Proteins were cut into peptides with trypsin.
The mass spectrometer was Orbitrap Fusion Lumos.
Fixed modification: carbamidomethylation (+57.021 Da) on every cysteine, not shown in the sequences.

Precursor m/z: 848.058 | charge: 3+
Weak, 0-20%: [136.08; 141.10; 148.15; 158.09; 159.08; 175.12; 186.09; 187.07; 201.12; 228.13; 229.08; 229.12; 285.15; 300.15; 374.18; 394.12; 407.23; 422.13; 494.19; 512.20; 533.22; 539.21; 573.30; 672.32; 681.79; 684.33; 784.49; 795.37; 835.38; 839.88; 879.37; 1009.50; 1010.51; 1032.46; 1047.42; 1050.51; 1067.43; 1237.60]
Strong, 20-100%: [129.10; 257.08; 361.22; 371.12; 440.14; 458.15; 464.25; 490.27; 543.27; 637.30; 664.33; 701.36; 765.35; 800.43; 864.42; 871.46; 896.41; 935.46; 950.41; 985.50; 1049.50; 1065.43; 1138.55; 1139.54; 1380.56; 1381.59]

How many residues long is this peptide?
Its length is 22 residues.

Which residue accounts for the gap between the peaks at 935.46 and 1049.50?
With a residue mass of 114.04, asparagine (N) matches the gap of 114.04.

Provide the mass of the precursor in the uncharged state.
M = (m/z − 1.00728) × 3 = 2541.152 Da.

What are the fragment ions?
y1 175.12
y3 361.22
y4 490.27
y5 637.30
y6 765.35
y7 864.42
y8 935.46
y9 1049.50
b2 187.07
b3 300.15
b5 543.27
b6 672.32
b7 835.38
b8 950.41
b9 1065.43
b9^2 533.22
b12 1380.56
b15^2 839.88
y1-17 158.09
y5-64 573.30
y6-64 701.36
y6-18^2 374.18
y7-64 800.43
y9-64 985.50
y9-17 1032.46
b9-18 1047.42
b12-18^2 681.79
a2 159.08
int(NA) 186.09
int(LS) 201.12
int(LN) 228.13
int(DL) 229.12
int(YDD) 394.12
imm(Y) 136.08

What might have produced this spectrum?
#1 DALKDEYDDLSDLNAVQM[Oxidation]ESVR - 0.99

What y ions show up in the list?
y1, y3, y4, y5, y6, y7, y8 and y9.

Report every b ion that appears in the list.
b2, b3, b5, b6, b7, b8, b9, b12 and b15.

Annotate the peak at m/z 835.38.
The peak at m/z 835.38 is the ion b7, which here means the first 7 residues (DALKDEY), charge 1+.

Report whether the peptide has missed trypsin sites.
1 altogether: after K4.